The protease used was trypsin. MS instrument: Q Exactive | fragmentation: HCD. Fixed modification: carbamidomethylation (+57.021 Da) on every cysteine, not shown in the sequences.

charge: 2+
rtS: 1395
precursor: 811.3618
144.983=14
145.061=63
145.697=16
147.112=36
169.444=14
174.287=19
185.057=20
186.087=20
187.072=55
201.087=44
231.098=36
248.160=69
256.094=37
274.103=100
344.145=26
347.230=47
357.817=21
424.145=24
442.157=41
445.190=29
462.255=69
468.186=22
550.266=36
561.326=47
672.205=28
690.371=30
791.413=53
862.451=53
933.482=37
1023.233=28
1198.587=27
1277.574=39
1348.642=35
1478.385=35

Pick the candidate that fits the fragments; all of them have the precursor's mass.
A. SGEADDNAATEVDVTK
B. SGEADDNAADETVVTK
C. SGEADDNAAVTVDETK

Best fit: A

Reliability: 0.99
Fragment matches: y1+ 147.112, y2+ 248.160, y3+ 347.230, y4+ 462.255, y5+ 561.326, y6+ 690.371, y7+ 791.413, y8+ 862.451, y9+ 933.482, y12+ 1277.574, b2+ 145.061, b3+ 274.103, b3-H2O+ 256.094, b5-H2O+ 442.157, b7-NH3+ 672.205, internal-NA 186.087, internal-GE 187.072, internal-EA 201.087, internal-TE 231.098, internal-EVD 344.145, internal-TEVD 445.190